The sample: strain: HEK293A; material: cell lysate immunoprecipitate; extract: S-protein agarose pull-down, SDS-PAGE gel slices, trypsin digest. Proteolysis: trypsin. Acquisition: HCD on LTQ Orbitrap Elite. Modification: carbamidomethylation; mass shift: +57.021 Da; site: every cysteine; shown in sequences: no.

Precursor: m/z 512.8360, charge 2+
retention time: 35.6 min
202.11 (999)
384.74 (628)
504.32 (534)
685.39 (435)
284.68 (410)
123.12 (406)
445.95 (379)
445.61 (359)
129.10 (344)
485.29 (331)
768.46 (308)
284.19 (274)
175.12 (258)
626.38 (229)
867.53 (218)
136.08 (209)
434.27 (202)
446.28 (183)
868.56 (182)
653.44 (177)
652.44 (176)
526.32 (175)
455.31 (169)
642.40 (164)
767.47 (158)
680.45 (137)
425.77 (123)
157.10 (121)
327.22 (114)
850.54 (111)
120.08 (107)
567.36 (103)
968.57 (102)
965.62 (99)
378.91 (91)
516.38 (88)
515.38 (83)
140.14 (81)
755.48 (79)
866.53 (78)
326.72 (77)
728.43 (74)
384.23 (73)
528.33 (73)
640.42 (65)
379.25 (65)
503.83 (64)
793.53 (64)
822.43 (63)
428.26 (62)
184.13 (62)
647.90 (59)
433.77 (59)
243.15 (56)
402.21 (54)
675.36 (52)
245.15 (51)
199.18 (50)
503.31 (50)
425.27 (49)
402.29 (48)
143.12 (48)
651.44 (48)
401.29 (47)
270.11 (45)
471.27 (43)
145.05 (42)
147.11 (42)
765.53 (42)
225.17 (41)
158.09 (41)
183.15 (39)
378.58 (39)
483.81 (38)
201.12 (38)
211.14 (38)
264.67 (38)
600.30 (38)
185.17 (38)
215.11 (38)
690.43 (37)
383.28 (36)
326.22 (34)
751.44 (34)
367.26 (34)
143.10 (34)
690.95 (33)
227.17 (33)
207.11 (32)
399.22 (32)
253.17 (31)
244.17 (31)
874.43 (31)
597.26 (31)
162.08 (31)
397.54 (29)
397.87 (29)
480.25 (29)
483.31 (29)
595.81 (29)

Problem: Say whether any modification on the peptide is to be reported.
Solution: No, nothing to report.

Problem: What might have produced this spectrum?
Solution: RLLPSLIGR
Conf.: 0.99

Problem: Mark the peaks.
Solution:
m/z 175.12: y1
m/z 642.40: y6
m/z 755.48: y7
m/z 868.56: y8
m/z 383.28: b3
m/z 567.36: b5
m/z 284.19: b5^2+
m/z 680.45: b6
m/z 793.53: b7
m/z 850.54: b8
m/z 425.77: b8^2+
m/z 158.09: y1-NH3
m/z 215.11: y2-NH3
m/z 253.17: b2-NH3
m/z 765.53: a7
m/z 503.83: prec-H2O^2+
m/z 504.32: prec-NH3^2+

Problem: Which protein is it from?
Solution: Ribosomal L1 domain-containing protein 1 (RSL1D1, O76021), residues 163 to 171.

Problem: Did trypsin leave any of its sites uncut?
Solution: Yes; the enzyme missed 1, after R1.

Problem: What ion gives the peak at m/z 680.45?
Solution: Identity of m/z 680.45: b6 - the first 6 residues (RLLPSL), charge 1+.

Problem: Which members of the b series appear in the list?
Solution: b3, b5, b6, b7 and b8.